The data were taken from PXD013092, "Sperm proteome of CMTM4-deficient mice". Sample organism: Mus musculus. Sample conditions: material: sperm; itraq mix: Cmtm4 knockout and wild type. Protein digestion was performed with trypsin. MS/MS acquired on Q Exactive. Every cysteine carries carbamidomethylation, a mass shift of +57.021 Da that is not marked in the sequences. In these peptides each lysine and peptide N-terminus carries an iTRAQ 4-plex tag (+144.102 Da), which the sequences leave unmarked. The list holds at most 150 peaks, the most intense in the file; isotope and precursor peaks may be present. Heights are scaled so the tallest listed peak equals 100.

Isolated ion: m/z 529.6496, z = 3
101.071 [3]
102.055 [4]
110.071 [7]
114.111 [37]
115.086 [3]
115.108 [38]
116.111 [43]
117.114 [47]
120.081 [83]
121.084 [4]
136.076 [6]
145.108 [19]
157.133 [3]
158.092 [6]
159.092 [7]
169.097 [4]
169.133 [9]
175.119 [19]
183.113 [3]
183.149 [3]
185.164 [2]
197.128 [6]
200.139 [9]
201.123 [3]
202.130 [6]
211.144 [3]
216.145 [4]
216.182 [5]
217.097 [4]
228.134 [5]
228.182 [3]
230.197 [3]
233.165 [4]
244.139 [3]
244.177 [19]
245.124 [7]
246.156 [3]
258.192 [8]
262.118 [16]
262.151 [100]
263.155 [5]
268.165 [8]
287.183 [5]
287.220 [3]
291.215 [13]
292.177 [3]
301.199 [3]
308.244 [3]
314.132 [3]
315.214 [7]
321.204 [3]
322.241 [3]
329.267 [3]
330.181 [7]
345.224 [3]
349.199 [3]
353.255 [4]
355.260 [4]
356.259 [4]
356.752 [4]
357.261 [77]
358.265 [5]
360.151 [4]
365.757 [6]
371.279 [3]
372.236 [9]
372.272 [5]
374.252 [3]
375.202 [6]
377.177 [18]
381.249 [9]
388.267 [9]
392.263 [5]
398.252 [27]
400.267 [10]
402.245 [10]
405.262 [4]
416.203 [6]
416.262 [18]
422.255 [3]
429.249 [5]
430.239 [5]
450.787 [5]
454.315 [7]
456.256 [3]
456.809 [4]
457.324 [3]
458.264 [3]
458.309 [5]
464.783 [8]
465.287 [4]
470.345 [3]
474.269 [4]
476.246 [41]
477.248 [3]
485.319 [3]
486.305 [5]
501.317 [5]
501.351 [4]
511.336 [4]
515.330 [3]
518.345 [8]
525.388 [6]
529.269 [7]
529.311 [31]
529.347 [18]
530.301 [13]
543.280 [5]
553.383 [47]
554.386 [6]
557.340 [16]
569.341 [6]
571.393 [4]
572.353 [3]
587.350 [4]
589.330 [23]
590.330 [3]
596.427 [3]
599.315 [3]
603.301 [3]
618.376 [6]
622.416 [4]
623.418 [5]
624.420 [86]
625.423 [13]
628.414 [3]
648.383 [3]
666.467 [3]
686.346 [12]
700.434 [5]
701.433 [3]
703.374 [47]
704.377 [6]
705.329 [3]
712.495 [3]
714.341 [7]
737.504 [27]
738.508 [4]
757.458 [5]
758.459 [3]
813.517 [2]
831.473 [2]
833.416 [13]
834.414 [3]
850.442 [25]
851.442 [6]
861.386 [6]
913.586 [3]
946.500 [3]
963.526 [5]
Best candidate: VIPVALFNIVDSR (firm)
Elemental formula: C71[13C]3H123N18[15N]O19
Theoretical neutral mass: 1585.9314 Da
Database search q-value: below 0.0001
Protein's organism: Mus musculus
Measured neutral mass: 1585.927 Da
Ion assignments: 175.12 -> y1, 262.15 -> y2, 377.18 -> y3, 476.25 -> y4, 589.33 -> y5, 703.37 -> y6, 850.44 -> y7, 963.53 -> y8, 244.18 -> b1, 357.26 -> b2, 454.32 -> b3, 553.38 -> b4, 624.42 -> b5, 737.50 -> b6, 158.09 -> y1-17, 244.14 -> y2-18, 245.12 -> y2-17, 360.15 -> y3-17, 686.35 -> y6-17, 833.42 -> y7-17, 946.50 -> y8-17, 216.18 -> a1, 329.27 -> a2, 525.39 -> a4, 596.43 -> a5, 169.13 -> internal-PV-28, 183.15 -> internal-IP-28, 197.13 -> internal-PV, 200.14 -> internal-NI-28, 211.14 -> internal-IP, 228.13 -> internal-NI, 262.12 -> internal-FN, 268.17 -> internal-PVA, 375.20 -> internal-LFN, 381.25 -> internal-IPVA, 474.27 -> internal-FNIV, 120.08 -> Imm-F, 145.11 -> intact tag, 114.11 -> tag reporter, 115.11 -> tag reporter, 116.11 -> tag reporter, 117.11 -> tag reporter, 121.08 -> Imm-F 13C, 263.16 -> y2 13C, 358.27 -> b2 13C, 477.25 -> y4 13C, 554.39 -> b4 13C, 590.33 -> y5 13C, 625.42 -> b5 13C, 704.38 -> y6 13C, 738.51 -> b6 13C, 834.41 -> y7-17 13C, 851.44 -> y7 13C